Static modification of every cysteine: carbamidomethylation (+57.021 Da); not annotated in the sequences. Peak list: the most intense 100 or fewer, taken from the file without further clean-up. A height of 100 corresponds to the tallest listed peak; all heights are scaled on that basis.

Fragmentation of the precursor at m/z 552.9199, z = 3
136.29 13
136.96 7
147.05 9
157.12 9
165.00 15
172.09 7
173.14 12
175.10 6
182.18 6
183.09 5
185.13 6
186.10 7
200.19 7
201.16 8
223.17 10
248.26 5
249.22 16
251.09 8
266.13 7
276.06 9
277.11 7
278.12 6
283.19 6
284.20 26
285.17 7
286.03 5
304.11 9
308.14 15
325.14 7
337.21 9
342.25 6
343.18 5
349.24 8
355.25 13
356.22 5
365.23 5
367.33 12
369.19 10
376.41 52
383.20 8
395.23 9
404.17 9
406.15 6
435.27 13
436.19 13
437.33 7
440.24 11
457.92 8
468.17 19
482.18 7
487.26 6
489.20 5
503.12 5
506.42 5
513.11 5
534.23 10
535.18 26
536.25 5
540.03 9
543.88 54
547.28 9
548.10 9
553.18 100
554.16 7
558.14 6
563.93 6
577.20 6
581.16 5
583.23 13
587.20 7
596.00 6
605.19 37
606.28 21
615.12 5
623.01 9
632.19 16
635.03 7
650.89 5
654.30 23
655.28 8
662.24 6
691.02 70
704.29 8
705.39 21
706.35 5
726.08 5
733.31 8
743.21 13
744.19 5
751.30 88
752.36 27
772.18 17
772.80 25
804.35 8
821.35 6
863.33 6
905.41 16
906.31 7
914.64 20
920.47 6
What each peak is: 147.05 is y1 +K, 284.20 is y2 +H, 355.25 is y3 +A, 468.17 is y4 +L, 583.23 is y5 +D, 654.30 is y6 +A, 751.30 is y7 +P, 376.41 is y7^2+, 914.64 is y8 +Y, 457.92 is y8^2+, 632.19 is y11^2+ +YGQ, 308.14 is b2 +FC, 395.23 is b3 +S, 558.14 is b4 +Y, 615.12 is b5 +G, 743.21 is b6 +Q, 266.13 is y2-H2O, 337.21 is y3-H2O, 655.28 is y6 13C, 744.19 is b6 13C, 752.36 is y7 13C
Call: FCSYGQYPADLAHK
Estimated confidence: 0.99
Could also be: nothing close
Modifications: only the fixed ones
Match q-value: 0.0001
Taxon: Homo sapiens
Measured neutral mass: 1655.738 Da
Residues whose order the peaks leave open: F1-C2

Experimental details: Species listed for the study: Homo sapiens and Human coronavirus OC43. The sample: strain: HEK293; material: cells. Proteins were cut into peptides with trypsin. Spectra were acquired by HCD fragmentation; the instrument was Orbitrap Fusion Lumos. Fragment masses are of low resolution, good to about 0.5 m/z.